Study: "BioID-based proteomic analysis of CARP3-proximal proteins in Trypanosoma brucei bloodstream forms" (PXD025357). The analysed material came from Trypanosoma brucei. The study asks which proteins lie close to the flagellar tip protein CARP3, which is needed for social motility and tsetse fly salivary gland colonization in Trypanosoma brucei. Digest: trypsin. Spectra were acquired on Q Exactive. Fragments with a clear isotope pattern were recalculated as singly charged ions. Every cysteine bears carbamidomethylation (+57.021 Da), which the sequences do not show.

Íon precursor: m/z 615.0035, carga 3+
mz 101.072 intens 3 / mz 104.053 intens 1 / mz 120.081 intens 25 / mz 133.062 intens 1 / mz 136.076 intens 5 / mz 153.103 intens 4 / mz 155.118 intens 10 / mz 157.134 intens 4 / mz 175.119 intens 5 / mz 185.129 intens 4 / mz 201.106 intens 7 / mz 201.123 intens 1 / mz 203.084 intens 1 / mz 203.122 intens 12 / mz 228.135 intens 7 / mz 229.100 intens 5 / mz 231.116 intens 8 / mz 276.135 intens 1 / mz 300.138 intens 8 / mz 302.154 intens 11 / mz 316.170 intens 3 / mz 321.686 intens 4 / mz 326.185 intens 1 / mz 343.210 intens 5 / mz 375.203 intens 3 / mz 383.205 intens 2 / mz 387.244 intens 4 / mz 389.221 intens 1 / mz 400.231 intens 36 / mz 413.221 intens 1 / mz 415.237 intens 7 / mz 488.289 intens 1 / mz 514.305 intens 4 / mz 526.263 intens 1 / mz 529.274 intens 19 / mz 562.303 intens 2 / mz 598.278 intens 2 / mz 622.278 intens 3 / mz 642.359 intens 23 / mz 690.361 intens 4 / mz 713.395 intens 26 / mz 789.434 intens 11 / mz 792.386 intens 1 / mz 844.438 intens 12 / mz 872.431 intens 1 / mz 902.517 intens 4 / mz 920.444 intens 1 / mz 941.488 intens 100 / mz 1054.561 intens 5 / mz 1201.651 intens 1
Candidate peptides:
1. VMAIVQFLPMALEGPAR 99%
Formula: C84H139N21O21S2
Theoretical neutral mass: 1841.9896 Da
Error: -0.5 ppm
Share of listed intensity explained: 90%
Backbone bonds with an ion: 14 of 16
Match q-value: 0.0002
Order taken from the database: V1-M2, P15-A16
Peak assignments: Imm-Q = 101.072, Imm-M = 104.053, Imm-F = 120.081, AI-CO internal = 157.134, y1 = 175.119, AI internal = 185.129, PM-CO internal = 201.106, MA internal = 203.084, a2 = 203.122, VQ internal = 228.135, PM internal = 229.100, b2 = 231.116, QF internal = 276.135, PMA internal = 300.138, b3 = 302.154, MAI internal = 316.170, y6²⁺ = 321.686, y3-NH3 = 326.185, y3 = 343.210, VQF internal = 375.203, y4-NH3 = 383.205, a4 = 387.244, QFL internal = 389.221, y4 = 400.231, LPMA internal = 413.221, b4 = 415.237, IVQF internal = 488.289, b5 = 514.305, y5 = 529.274, b6 = 642.359, y7 = 713.395, b7 = 789.434, y8 = 844.438, b8 = 902.517, y9 = 941.488, b11 = 1201.651